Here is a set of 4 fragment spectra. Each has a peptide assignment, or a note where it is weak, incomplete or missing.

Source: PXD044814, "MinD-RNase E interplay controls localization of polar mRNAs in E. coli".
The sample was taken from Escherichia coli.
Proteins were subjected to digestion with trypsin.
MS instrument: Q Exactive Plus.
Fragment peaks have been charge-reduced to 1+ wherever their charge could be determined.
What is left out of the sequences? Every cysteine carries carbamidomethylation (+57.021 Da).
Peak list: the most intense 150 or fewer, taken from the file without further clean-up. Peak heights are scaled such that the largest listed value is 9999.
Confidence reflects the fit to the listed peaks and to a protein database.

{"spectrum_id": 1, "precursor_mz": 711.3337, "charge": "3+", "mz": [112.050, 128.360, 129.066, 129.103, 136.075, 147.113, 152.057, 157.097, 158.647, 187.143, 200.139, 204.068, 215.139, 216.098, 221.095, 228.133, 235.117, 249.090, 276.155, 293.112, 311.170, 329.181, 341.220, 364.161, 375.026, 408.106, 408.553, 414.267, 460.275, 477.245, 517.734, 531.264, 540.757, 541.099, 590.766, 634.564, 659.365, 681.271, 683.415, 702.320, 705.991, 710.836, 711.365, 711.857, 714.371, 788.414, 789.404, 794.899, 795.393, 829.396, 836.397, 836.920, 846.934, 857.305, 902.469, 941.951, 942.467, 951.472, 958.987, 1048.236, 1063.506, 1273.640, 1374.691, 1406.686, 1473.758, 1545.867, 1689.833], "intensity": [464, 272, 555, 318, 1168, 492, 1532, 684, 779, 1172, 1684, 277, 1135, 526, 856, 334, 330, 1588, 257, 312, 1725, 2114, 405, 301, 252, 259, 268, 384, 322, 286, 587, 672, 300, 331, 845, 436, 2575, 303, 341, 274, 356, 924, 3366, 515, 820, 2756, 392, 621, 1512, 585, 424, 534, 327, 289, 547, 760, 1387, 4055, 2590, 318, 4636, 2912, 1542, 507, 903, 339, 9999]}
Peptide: M[+15.9949]TPEHLPTEQ[+0.9840]YEAQLAEK (low) or M[+15.9949]TPEHLPTEQYEAQLAEK isolated at M+1 (very low)
Peak labels under the best match:
  1063.51 y9-NH3+
  951.47 y8+
  788.41 y7+
  659.37 y6+
  329.18 y3-H2O+
  249.09 b2+
  136.08 imm. Y
  221.10 a2+
  517.73 b9-H2O++
  829.40 y14++
  147.11 y1+
  460.28 y4+
  129.10 y1-H2O+
  364.16 internal PEH
  540.76 y9++
  477.25 internal PEHL
  276.16 y2+

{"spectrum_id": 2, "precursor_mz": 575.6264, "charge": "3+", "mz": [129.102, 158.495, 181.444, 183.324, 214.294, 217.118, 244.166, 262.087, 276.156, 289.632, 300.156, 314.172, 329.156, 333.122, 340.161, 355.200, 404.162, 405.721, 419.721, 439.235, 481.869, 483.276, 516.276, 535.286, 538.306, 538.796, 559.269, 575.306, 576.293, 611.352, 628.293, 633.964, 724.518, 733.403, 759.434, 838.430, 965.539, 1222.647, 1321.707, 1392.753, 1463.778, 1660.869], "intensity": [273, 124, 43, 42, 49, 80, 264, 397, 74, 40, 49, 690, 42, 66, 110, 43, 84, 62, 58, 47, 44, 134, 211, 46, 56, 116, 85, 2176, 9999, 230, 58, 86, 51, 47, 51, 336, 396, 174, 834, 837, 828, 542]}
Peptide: GGM[+15.9949]AAVEQPEKPAAQPK (fairly high)
Protein: Small ribosomal subunit protein uS3 (rpsC, P0A7V5)
Location: 209-225
Specificity: one end was not made by the enzyme
Peak labels:
  1392.75 y13+
  1321.71 y12+
  1463.78 y14+
  262.09 b3+
  965.54 y9+
  129.10 y1-H2O+
  244.17 y2+
  611.35 y6+
  1222.65 y11+
  483.28 y9++
  538.80 y10-NH3++
  340.16 b5-CH4SO+
  404.16 b5+
  333.12 b4+
  538.31 y10-H2O++
  300.16 internal AVE
  355.20 y3-NH3+

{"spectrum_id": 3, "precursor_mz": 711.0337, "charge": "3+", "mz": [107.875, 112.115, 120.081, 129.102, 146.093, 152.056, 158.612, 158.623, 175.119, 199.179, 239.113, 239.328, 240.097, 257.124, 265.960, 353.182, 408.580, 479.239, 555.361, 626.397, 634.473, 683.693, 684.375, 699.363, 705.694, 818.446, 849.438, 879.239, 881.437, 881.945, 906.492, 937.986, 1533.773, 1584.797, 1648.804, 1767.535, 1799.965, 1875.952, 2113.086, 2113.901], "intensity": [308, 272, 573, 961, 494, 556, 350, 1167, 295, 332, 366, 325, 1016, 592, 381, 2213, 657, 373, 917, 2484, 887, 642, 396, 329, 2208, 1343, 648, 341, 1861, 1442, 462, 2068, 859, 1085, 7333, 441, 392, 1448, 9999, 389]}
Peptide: QQLIDW[+31.9898]M[+15.9949]EADKVAGPLLR (very low)
Peak labels:
  1648.80 y14+
  626.40 y6+
  353.18 b3-NH3+
  937.99 y16++
  881.44 y15++
  881.95 y15++ 13C
  1584.80 y14-CH4SO+
  240.10 b2-NH3+
  555.36 y5+
  1533.77 y13+
  257.12 b2+
  239.11 b2-H2O+
  175.12 y1+

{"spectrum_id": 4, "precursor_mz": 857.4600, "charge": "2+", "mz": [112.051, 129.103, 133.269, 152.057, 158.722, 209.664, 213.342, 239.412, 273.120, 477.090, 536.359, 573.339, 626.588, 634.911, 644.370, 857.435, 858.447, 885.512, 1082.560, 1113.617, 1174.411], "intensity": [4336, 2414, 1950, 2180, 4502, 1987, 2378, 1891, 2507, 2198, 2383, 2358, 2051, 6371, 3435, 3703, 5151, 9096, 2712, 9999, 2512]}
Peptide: GTNAGSLEVIQAAANVAK (fairly high)
Protein: NADH-quinone oxidoreductase subunit G (nuoG, Q8XCX2)
Location: 501-518
Specificity: one end was not made by the enzyme
Peak labels:
  1113.62 y11+
  885.51 y9+
  644.37 y7+
  273.12 b3+
  129.10 y1-H2O+
  573.34 y6+